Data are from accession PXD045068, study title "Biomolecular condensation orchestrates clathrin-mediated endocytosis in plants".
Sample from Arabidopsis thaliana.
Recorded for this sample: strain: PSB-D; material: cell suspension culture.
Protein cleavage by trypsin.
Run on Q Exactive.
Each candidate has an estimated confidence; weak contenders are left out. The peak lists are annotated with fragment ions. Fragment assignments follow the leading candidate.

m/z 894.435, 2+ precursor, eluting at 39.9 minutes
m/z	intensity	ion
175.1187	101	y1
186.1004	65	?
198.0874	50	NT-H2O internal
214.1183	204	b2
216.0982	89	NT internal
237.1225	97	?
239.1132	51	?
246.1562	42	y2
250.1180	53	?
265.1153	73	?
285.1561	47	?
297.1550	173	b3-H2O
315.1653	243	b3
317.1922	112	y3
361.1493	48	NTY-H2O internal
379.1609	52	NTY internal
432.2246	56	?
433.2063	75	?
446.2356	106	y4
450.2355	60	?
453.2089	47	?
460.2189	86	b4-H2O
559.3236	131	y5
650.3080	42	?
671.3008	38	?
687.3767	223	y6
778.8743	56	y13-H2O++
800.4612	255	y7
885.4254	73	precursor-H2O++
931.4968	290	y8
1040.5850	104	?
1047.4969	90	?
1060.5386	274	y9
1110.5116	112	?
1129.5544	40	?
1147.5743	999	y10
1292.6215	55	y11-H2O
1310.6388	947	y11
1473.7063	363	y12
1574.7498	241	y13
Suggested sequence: VNTYYSEMLQLEAAR
Certainty: 99%
Elemental formula: C78H122N20O26S
Calculated mass: 1786.8560 Da
Bonds covered: 13 of 14
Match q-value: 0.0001
Precursor neutral mass: 1786.855 Da
Order not fixed by the main ion series: V1-N2